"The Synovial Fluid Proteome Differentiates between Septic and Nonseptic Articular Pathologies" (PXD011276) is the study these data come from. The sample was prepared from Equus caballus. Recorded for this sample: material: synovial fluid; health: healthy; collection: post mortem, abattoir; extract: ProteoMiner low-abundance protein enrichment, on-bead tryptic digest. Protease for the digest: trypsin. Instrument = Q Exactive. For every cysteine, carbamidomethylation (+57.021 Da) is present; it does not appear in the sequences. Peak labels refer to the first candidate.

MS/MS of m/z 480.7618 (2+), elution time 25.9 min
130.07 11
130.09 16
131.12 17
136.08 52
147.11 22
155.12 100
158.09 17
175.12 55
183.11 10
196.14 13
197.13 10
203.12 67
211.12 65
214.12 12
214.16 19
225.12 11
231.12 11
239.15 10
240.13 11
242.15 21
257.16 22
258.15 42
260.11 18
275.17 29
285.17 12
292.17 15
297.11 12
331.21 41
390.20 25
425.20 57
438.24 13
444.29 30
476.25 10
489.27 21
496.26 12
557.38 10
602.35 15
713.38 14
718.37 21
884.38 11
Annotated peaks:
y1+	147.11
y2+	275.17
y3+	390.20
y4+	489.27
y5+	602.35
b2+	231.12
y1-NH3+	130.09
y2-H2O+	257.16
y2-NH3+	258.15
y6-NH3+	713.38
a2+	203.12
Best hit: VMQIVDQK, 99%
Chemical formula: C41H73N11O13S
Backbone bonds with an ion: 6 of 7
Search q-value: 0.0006
Measured neutral mass: 959.509 Da
Order taken from the database: V1-M2